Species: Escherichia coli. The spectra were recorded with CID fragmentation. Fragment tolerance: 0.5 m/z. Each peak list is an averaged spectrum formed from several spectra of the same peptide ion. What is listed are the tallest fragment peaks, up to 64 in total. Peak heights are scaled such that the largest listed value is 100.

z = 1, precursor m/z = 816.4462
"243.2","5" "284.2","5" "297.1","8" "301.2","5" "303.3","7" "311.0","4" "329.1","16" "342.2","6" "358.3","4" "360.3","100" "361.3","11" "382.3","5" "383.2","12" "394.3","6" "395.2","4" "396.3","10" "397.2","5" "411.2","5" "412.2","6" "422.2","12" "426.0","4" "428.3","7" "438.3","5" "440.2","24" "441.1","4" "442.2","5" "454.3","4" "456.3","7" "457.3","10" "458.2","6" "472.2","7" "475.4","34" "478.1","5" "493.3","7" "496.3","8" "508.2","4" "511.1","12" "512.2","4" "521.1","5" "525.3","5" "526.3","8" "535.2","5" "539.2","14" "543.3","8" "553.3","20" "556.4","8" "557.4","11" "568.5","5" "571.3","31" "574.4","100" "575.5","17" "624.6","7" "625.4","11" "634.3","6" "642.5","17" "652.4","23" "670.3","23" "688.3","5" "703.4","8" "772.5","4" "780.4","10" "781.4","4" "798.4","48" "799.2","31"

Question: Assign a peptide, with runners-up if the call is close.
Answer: LEVDGGVK
P(correct): 99%

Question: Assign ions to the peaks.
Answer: 360.3 y4, 361.3 y4 13C, 457.3 b4 or y5-H2O, 475.4 y5, 496.3 b5-H2O, 553.3 b6-H2O, 556.4 y6-H2O, 557.4 y6-NH3, 571.3 b6, 574.4 y6, 575.5 y6 13C, 642.5 a7, 652.4 b7-H2O, 670.3 b7, 798.4 precursor-H2O

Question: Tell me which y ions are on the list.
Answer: y4, y5 and y6.